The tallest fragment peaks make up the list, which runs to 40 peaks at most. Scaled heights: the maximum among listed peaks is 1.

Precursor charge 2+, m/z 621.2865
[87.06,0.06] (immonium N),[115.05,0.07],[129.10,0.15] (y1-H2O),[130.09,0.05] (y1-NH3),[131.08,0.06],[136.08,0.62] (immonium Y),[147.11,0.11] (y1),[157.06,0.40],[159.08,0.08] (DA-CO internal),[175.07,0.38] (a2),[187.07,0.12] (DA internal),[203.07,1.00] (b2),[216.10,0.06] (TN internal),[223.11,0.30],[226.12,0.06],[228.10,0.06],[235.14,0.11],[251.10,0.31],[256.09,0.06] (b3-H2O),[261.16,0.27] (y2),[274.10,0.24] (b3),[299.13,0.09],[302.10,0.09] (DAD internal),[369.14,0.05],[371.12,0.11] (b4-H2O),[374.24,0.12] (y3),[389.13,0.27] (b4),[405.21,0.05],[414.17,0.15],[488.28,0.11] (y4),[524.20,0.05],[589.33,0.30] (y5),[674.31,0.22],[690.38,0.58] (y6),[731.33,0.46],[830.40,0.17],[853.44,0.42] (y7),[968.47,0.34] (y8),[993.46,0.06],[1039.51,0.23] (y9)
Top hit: SDADYTTNLNK (99%)
Mods: none
Elemental formula: C51H80N14O22
Matched intensity: 68%
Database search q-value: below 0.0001
Source protein: Lipoprotein (BATR1942_13620, A0ABN3ZDF2)
Order not fixed by the main ion series: S1-D2
Probable second peptide in the scan: SYYVGPGDNGSK, charge 2, m/z 622.28; its peaks: b2 (251.10), y4 (405.21), b3 (414.17), y7 (674.31), y8 (731.33), y9 (830.40), y10 (993.46)

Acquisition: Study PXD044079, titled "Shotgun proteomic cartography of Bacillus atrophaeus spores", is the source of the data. The biological source of the sample is Bacillus atrophaeus ATCC 9372. Recorded for this sample: strain: ATCC 9372; material: spores; extract: SDS-PAGE single band, trypsin digest. The peptides result from digestion with trypsin. Spectrometer: Q Exactive HF.